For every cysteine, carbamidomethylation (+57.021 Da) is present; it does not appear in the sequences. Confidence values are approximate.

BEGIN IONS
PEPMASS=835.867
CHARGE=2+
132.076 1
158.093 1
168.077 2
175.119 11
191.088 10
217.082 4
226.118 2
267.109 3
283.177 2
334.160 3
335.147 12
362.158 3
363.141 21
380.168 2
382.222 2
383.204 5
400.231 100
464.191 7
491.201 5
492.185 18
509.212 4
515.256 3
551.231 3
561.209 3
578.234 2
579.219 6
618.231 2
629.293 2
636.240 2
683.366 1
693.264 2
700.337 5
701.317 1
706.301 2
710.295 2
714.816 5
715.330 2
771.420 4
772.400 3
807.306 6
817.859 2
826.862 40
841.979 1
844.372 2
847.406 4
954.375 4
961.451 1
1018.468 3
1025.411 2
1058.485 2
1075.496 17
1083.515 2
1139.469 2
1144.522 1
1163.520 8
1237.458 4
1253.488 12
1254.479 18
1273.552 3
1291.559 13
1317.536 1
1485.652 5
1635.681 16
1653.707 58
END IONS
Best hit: QGGHESGGNFANDPQR (confident, 99%)
Modified residues: none; Monoisotopic mass: 1669.7193 Da; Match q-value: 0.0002; From protein: Stress-induced bacterial acidophilic repeat motif protein (SRIMR7_27830, A0ABY3Z6N4); Position in protein: 24-39; Taxon: Streptomyces rimosus; Observed mass: 1669.719 Da; Order not fixed by the main ion series: Q1-G2, P14-Q15
Assigned peaks: 175.119 (y1); 400.231 (y3); 515.256 (y4); 629.293 (y5); 700.337 (y6); 847.406 (y7); 961.451 (y8); 1018.468 (y9); 1075.496 (y10); 1291.559 (y12); 714.816 (y13 2+); 1485.652 (y14); 380.168 (b4); 509.212 (b5); 710.295 (b8); 382.222 (y3-H2O); 383.204 (y3-NH3); 1144.522 (y11-H2O); 1273.552 (y12-H2O); 706.301 (y13-NH3 2+); 168.077 (b2-H2O); 362.158 (b4-H2O); 363.141 (b4-NH3); 491.201 (b5-H2O); 492.185 (b5-NH3); 578.234 (b6-H2O); 579.219 (b6-NH3); 636.240 (b7-NH3); 693.264 (b8-NH3); 807.306 (b9-NH3); 954.375 (b10-NH3); 1025.411 (b11-NH3); 1253.488 (b13-H2O); 1254.479 (b13-NH3); 158.093 (a2); 826.862 (prec-H2O 2+); 217.082 (int(ES)); 226.118 (int(PQ)); 267.109 (int(HE))

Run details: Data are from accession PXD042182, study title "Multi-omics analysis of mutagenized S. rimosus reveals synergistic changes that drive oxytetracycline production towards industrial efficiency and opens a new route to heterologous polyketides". The analysed material came from Streptomyces rimosus subsp. rimosus. Recorded for this sample: material: cells. Cleavage enzyme: trypsin. Instrument for these spectra: Q Exactive HF. Fragment m/z values are singly charged equivalents where a charge could be assigned, and as recorded otherwise.